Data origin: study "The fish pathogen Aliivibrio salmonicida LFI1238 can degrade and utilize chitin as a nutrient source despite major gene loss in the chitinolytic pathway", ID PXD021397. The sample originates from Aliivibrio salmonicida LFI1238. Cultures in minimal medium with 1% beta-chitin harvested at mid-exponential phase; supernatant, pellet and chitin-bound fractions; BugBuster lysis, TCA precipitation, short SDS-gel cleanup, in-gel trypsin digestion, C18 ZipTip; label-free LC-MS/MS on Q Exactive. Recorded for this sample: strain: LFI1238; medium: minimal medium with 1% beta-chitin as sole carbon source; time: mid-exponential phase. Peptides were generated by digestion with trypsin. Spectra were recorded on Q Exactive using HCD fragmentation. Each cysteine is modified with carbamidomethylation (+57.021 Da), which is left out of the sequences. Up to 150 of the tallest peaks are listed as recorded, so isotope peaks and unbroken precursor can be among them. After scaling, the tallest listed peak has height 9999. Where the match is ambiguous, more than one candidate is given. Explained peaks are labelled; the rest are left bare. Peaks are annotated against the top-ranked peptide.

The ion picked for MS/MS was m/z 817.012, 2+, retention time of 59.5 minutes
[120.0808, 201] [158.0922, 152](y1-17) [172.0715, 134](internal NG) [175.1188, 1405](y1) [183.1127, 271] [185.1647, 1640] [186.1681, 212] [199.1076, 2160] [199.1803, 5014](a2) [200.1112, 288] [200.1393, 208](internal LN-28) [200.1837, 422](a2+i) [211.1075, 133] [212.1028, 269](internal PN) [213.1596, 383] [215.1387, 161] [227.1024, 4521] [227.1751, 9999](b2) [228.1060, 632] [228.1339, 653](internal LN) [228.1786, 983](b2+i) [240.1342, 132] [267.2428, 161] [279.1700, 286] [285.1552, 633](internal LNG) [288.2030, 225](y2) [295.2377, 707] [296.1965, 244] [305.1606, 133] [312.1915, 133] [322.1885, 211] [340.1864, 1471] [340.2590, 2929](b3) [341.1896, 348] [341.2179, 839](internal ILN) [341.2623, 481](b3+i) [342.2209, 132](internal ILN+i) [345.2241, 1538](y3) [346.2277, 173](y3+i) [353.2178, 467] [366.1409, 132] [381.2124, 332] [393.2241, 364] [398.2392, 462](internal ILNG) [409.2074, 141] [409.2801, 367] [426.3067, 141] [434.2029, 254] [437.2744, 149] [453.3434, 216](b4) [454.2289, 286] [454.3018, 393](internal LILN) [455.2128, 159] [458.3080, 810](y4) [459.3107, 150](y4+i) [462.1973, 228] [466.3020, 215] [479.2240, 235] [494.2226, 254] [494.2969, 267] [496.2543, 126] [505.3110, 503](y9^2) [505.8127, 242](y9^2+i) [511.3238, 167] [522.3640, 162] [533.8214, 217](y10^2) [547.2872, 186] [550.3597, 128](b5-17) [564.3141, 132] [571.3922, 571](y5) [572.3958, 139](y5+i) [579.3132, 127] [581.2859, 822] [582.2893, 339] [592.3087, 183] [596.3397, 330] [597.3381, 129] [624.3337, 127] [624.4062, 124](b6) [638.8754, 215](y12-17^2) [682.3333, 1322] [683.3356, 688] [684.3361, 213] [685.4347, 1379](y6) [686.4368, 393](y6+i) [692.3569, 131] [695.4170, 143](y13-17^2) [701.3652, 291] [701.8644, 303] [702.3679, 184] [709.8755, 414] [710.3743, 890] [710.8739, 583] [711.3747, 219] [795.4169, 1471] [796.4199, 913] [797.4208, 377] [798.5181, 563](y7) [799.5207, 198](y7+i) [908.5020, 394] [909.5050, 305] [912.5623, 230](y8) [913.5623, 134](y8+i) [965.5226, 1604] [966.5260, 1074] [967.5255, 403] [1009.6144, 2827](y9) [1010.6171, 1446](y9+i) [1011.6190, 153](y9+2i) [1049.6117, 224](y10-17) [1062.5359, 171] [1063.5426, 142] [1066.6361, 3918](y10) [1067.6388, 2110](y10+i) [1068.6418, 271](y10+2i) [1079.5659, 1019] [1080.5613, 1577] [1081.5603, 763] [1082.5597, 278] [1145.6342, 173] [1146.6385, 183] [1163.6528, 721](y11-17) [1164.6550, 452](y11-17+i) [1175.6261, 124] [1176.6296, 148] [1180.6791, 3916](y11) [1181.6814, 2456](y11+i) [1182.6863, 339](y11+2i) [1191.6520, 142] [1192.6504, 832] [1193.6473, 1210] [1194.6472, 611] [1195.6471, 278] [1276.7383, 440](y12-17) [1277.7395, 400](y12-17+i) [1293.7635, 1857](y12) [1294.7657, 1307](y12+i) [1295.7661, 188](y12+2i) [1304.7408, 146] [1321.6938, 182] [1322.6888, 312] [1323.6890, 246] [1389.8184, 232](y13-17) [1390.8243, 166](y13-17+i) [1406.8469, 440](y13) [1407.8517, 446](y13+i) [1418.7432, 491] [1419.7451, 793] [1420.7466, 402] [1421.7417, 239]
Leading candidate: ILILNGPNLNLLGLR
Assignment confidence: 0.99
Close rivals: nothing close
Monoisotopic mass: 1632.0087 Da
Explained intensity: 57%
Backbone bonds with an ion: 13 of 14
Protein match: 3-dehydroquinate dehydratase (aroQ, B6ENA0)
Residues whose order the peaks leave open: none
Likely also present: VIPELNGLLTGMAFR, charge 2, m/z 815.95; its peaks: b2 213.1596, y2 322.1885, y3 393.2241, y5 581.2859, y6 682.3333, y7 795.4169, y8 908.5020, y9 965.5226, y10 1079.5659, y11 1192.6504, y12 1321.6938, y13 1418.7432